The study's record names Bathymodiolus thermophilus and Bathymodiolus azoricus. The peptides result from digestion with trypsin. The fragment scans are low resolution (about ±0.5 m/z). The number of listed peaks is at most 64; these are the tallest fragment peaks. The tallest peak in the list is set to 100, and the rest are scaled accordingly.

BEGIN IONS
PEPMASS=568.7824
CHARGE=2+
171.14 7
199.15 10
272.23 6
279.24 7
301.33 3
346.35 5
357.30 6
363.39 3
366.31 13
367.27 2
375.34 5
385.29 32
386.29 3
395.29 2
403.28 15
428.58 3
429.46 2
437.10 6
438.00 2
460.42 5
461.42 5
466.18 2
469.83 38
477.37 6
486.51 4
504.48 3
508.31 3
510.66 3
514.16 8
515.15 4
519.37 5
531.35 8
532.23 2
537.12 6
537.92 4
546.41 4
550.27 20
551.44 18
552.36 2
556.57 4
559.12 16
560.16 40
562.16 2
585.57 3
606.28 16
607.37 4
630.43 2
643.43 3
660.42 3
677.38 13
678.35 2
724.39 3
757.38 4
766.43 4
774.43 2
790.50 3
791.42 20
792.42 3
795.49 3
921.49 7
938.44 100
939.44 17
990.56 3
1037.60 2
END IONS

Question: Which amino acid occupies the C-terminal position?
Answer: Lysine, symbol K.

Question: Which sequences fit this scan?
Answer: VVFNAENSEK (confidence 99%)

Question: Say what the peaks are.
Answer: 363.39 -> y(3) | 477.37 -> y(4) | 606.28 -> y(5) | 677.38 -> y(6) | 791.42 -> y(7) | 938.44 -> y(8) | 469.83 -> y(8)++ | 1037.60 -> y(9) | 199.15 -> b(2) | 346.35 -> b(3) | 531.35 -> b(5) | 660.42 -> b(6) | 774.43 -> b(7) | 990.56 -> b(9) | 921.49 -> y(8)-NH3 | 643.43 -> b(6)-NH3 | 757.38 -> b(7)-NH3 | 171.14 -> a(2) | 560.16 -> precursor-H2O++ | 532.23 -> b(5) iso1 | 607.37 -> y(5) iso1 | 678.35 -> y(6) iso1 | 792.42 -> y(7) iso1 | 939.44 -> y(8) iso1